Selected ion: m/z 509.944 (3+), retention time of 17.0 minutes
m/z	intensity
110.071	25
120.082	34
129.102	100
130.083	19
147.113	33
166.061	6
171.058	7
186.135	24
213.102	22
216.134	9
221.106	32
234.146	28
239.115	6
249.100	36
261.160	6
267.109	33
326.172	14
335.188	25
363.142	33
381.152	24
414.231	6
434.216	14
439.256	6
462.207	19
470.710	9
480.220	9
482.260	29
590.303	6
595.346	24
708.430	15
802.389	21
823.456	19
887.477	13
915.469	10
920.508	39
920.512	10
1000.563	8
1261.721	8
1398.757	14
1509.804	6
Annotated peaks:
* 147.113 = y(1)+
* 234.146 = y(2)+
* 482.260 = y(4)+
* 595.346 = y(5)+
* 708.430 = y(6)+
* 823.456 = y(7)+
* 920.508 = y(8)+
* 1261.721 = y(11)+
* 267.109 = b(2)+
* 381.152 = b(3)+
* 480.220 = b(4)+
* 129.102 = y(1)-H2O+
* 216.134 = y(2)-H2O+
* 249.100 = b(2)-H2O+
* 363.142 = b(3)-H2O+
* 462.207 = b(4)-H2O+
* 590.303 = b(5)-H2O+
* 802.389 = b(7)-H2O+
* 915.469 = b(8)-H2O+
* 239.115 = a(2)+
* 261.160 = internal-LF
* 326.172 = internal-PDI
* 439.256 = internal-PDIL
* 110.071 = imm. H
* 120.082 = imm. F
Best hit: EHNVKPDILFTSK (confidence 99%)
Modified residues: none; Cleavages seen: 10 of 12; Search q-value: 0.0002; Residues whose order the peaks leave open: E1-H2, F10-T11

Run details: Enzyme used for proteolysis: trypsin.